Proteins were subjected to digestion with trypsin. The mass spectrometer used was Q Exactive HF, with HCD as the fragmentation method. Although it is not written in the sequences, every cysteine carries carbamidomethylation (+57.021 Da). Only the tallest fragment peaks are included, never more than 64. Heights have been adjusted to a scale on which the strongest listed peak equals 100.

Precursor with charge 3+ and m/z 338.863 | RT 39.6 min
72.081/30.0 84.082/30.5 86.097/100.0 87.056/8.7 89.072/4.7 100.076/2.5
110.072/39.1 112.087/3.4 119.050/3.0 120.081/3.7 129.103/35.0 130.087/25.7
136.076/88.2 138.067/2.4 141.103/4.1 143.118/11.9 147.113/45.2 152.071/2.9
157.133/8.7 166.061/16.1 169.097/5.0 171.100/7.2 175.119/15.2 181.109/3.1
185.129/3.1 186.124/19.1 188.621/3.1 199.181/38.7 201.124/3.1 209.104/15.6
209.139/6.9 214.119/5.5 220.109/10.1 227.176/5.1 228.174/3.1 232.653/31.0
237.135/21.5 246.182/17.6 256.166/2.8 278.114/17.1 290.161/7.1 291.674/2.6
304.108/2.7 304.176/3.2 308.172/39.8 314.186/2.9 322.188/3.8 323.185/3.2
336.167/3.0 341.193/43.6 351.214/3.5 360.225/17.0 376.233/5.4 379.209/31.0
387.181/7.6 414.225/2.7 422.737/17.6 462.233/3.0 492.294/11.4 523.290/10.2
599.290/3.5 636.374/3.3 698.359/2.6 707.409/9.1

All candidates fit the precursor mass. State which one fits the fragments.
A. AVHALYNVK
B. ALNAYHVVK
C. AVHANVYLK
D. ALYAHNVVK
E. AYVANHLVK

A. Matched fragment ions of the b and y series: 10 for A, 4 for B, 6 for C, 3 for D and 2 for E.

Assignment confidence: firm
Identified fragments:
* 72.081 = imm. V
* 84.082 = imm. K-NH3
* 86.097 = imm. L/I
* 87.056 = imm. N
* 110.072 = imm. H
* 129.103 = y_1-H2O
* 130.087 = y_1-NH3
* 136.076 = imm. Y
* 143.118 = a_2
* 147.113 = y_1
* 157.133 = internal AL-CO
* 181.109 = internal HA-CO
* 185.129 = internal AL
* 186.124 = internal NV-CO
* 209.104 = internal HA
* 209.139 = internal VH-CO
* 214.119 = internal NV
* 237.135 = internal VH
* 246.182 = y_2
* 278.114 = internal YN
* 290.161 = b_3-H2O
* 308.172 = b_3
* 322.188 = internal HAL
* 351.214 = a_4
* 360.225 = y_3
* 379.209 = b_4
* 414.225 = y_7-NH3++
* 422.737 = y_7++
* 462.233 = internal ALYN
* 492.294 = b_5
* 523.290 = y_4
* 636.374 = y_5
* 707.409 = y_6